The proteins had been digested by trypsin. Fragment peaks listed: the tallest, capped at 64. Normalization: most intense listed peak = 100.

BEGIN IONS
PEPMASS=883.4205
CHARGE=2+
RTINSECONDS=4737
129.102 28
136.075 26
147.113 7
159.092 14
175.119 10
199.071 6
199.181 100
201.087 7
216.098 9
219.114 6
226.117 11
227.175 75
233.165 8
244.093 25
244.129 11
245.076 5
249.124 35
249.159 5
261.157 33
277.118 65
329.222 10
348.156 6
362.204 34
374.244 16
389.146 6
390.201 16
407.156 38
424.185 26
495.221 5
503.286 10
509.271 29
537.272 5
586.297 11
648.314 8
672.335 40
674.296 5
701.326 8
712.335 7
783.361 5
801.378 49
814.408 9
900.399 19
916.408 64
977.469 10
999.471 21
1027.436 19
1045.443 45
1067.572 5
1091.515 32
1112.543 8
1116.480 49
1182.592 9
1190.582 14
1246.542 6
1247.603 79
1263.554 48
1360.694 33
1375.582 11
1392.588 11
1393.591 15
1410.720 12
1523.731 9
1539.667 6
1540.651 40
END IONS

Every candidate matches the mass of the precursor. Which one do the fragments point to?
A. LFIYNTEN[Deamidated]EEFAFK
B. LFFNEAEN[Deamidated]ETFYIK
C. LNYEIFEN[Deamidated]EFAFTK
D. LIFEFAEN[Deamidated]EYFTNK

Candidate D. Compare the matched b and y ions: 4 for A, 2 for B, 1 for C and 15 for D.

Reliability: secure, 99%
Peak annotations: 129.102 -> y1-H2O, 136.075 -> Imm-Y, 147.113 -> y1, 199.181 -> a2, 201.087 -> internal AE, 216.098 -> internal TN, 219.114 -> internal FA, 227.175 -> b2, 244.129 -> y2-NH3, 245.076 -> internal EN[Deamidated], 249.124 -> internal FT, 261.157 -> y2, 277.118 -> internal FE, 348.156 -> internal EFA, 362.204 -> y3, 374.244 -> b3, 390.201 -> internal IFE, 424.185 -> internal FEF, 495.221 -> internal FEFA, 503.286 -> b4, 509.271 -> y4, 537.272 -> internal IFEF, 672.335 -> y5, 783.361 -> y6-H2O, 801.378 -> y6, 916.408 -> y7, 1027.436 -> y8-H2O, 1045.443 -> y8, 1116.480 -> y9, 1263.554 -> y10, 1392.588 -> y11, 1393.591 -> y11 iso1, 1539.667 -> y12